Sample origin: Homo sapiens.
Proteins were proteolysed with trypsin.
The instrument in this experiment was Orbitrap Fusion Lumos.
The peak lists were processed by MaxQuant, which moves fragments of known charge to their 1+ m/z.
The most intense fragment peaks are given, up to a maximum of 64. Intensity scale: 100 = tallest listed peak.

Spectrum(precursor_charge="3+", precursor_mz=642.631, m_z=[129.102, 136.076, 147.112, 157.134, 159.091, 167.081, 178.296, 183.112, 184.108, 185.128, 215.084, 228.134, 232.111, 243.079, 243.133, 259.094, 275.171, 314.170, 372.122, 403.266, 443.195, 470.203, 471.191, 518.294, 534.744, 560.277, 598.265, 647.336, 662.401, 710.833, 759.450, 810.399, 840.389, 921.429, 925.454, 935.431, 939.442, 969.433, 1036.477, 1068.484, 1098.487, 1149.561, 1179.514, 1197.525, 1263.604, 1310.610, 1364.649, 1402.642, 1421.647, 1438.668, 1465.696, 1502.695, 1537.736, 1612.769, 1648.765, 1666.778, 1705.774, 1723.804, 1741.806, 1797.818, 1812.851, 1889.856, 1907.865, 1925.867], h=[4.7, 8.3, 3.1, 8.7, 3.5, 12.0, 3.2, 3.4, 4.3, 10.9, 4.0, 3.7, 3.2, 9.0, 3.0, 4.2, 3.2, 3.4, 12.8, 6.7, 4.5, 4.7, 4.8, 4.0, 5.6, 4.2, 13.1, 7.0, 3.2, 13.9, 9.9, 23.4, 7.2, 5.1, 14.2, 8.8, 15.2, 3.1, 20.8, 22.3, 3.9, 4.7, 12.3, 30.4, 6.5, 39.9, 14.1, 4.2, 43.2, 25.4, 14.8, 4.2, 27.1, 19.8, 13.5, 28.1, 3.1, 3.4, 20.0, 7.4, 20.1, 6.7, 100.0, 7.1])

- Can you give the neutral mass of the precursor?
  (m/z − 1.00728) × 3 = 1924.871 Da.

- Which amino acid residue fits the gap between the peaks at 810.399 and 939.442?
  It works out to 129.043, which fits glutamate (E) (residue mass 129.043).

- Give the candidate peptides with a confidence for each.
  {"QMEVQLEEEYEDKQK": 0.99}

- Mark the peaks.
    129.102 y1-H2O
  136.076 imm(Y)
  147.112 y1
  228.134 int VQ
  232.111 a2
  243.079 b2-NH3
  243.133 int LE
  259.094 int EE
  275.171 y2
  372.122 b3-NH3
  403.266 y3
  470.203 b4-H2O
  471.191 b4-NH3
  518.294 y4
  534.744 y8 2+
  598.265 b5-H2O
  647.336 y5
  710.833 y11-H2O 2+
  810.399 y6
  840.389 b7-H2O
  921.429 y7-H2O
  939.442 y7
  969.433 b8-H2O
  1068.484 y8
  1179.514 y9-H2O
  1197.525 y9
  1310.610 y10
  1421.647 y11-NH3
  1438.668 y11
  1537.736 y12
  1648.765 y13-H2O
  1666.778 y13
  1797.818 y14
  1925.867 prec

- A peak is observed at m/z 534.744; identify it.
  m/z 534.744: y8 2+, the last 8 residues (EEYEDKQK), charge 2+.

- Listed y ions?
  y1, y2, y3, y4, y5, y6, y7, y8, y9, y10, y11, y12, y13 and y14.

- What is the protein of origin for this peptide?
  Unconventional myosin-XVIIIa (MYO18A, Q92614), residues 1610 to 1624.

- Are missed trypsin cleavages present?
  1, on the C-terminal side of K13.